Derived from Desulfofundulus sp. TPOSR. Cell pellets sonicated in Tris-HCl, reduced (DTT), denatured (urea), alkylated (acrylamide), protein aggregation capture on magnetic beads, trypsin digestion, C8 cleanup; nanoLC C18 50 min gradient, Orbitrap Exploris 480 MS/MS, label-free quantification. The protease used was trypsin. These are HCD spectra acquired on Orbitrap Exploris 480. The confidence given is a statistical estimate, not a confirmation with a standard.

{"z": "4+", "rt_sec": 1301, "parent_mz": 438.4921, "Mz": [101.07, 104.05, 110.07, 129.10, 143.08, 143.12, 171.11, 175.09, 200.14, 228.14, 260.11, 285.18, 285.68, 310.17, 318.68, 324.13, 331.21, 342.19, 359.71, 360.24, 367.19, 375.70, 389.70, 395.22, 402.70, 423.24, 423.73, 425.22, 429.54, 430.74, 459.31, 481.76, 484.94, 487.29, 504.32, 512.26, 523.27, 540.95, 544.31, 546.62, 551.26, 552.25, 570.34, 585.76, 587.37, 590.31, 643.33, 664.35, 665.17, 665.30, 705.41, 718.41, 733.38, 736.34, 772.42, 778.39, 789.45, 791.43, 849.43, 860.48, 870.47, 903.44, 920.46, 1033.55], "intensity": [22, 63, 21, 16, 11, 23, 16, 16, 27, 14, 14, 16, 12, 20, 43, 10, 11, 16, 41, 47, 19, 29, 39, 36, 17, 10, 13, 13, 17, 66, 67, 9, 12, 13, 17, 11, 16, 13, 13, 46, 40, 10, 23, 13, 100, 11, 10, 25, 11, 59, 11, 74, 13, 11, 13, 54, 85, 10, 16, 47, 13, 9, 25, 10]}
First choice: IGEHNINIAAMQVGRK
Estimated probability: 99%
Modifications: none | Theoretical neutral mass: 1749.9308 Da | Error: +4.8 ppm | Matched intensity: 68% | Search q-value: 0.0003 | Source protein: D-3-phosphoglycerate dehydrogenase (SAMN02745219_03140, A0A1M6LFM6) | Neutral mass: 1749.939 Da | Cleavage: one end was not made by the enzyme | Residues whose order the peaks leave open: E3-N5, G14-K16
Explained peaks:
ion	m/z
y3+	360.24
y4+	459.31
y5+	587.37
y6+	718.41
y6++	359.71
y7+	789.45
y7++	395.22
y8+	860.48
y8++	430.74
y9++	487.29
y10++	544.31
y15+++	546.62
b2+	171.11
b5+	551.26
b6+	664.35
b7+	778.39
b7++	389.70
b9++	481.76
b10+	1033.55
y1-H2O+	129.10
y5-NH3+	570.34
y5-NH3++	285.68
y7-NH3+	772.42
a2+	143.12
a5+	523.27
int. AA	143.08
int. NI-CO	200.14
int. NI	228.14
int. MQ	260.11
int. GEH	324.13
immonium Q	101.07
immonium M	104.05
immonium H	110.07